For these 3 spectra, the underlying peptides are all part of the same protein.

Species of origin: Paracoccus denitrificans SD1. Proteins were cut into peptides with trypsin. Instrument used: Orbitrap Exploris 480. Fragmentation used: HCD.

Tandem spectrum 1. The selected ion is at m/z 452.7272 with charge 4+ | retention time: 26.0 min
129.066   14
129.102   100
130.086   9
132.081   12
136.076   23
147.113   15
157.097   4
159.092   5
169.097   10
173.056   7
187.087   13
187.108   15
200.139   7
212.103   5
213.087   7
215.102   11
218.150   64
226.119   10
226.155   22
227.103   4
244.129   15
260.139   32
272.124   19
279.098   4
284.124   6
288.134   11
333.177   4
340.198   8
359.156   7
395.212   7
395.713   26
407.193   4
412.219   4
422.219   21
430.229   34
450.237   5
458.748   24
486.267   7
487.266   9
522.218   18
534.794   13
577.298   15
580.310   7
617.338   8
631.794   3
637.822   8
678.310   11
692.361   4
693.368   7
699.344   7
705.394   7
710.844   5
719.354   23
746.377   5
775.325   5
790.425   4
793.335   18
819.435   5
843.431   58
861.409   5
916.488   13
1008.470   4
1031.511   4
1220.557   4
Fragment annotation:
147.113,y1
218.150,y2
333.177,y3
430.229,y4
577.298,y5
705.394,y6
819.435,y7
916.488,y8
458.748,y8²⁺
1031.511,y9
580.310,y10²⁺
637.822,y11²⁺
719.354,y12²⁺
215.102,b2
272.124,b3
129.102,y1-H2O
130.086,y1-NH3
200.139,y2-H2O
412.219,y4-H2O
450.237,y8-NH3²⁺
710.844,y12-NH3²⁺
187.108,a2
244.129,a3
284.124,internal PDA
340.198,internal PNK
359.156,internal DKD
407.193,internal YDK
487.266,internal PNKF
522.218,internal YDKD
699.344,internal PNKFPD
136.076,immonium Y
Possible identities:
- VDGVYDKDPNKFPDAK (99%)

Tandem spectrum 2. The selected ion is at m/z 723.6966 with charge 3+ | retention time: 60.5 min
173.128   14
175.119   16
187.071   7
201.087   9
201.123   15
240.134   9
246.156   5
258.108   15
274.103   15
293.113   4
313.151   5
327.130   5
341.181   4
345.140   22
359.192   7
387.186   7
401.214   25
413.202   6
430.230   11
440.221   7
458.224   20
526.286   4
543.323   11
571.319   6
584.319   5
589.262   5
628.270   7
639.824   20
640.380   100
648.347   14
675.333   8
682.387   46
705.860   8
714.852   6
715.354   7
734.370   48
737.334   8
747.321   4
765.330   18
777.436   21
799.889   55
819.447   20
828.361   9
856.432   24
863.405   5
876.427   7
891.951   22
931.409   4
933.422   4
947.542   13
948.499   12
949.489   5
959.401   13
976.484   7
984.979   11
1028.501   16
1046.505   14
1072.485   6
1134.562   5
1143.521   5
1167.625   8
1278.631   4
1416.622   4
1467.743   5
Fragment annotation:
175.119,y1
246.156,y2
543.323,y5
640.380,y6
777.436,y7
947.542,y9
1167.625,y11
584.319,y11²⁺
648.347,y12²⁺
705.860,y13²⁺
1467.743,y14
734.370,y14²⁺
799.889,y15²⁺
856.432,y16²⁺
891.951,y17²⁺
984.979,y19²⁺
1028.501,y20²⁺
201.123,b2
387.186,b4
458.224,b5
240.134,b3-H2O
173.128,a2
359.192,a4
430.230,a5
187.071,internal GE
201.087,internal EA
258.108,internal GEA
274.103,internal SGE
345.140,internal SGEA
Possible identities:
- ISGEALMGDQGYGLHPPTVAR (99%)

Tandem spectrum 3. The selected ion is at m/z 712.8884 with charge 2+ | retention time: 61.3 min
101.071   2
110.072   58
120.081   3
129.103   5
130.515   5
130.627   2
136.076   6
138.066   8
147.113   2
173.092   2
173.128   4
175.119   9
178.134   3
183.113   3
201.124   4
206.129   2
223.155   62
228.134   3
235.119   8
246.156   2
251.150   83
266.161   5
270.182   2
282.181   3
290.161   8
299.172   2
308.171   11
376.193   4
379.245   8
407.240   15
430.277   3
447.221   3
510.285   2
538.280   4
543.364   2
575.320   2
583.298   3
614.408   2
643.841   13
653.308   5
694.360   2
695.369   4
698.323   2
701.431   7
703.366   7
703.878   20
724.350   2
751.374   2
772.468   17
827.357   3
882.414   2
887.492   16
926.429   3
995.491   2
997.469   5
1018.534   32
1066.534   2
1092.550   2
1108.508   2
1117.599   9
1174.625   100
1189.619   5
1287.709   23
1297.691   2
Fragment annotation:
175.119,y1
246.156,y2
430.277,y4
543.364,y5
701.431,y7
772.468,y8
887.492,y9
1018.534,y10
1117.599,y11
1174.625,y12
1287.709,y13
251.150,b2
308.171,b3
407.240,b4
538.280,b5
653.308,b6
724.350,b7
882.414,b9
995.491,b10
1066.534,b11
290.161,b3-H2O
223.155,a2
379.245,a4
510.285,a5
703.878,prec-H2O²⁺
270.182,internal LGV
110.072,immonium H
Possible identities:
- HLGVMDASAIALAR (99%)

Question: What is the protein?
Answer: Uridylate kinase (pyrH, A1B965).

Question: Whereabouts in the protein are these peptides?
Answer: ISGEALMGDQGYGLHPPTVAR (19-39), VDGVYDKDPNKFPDAK (170-185), HLGVMDASAIALAR (199-212).

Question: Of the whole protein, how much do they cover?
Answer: 21% of the protein: 51 of 244 residues.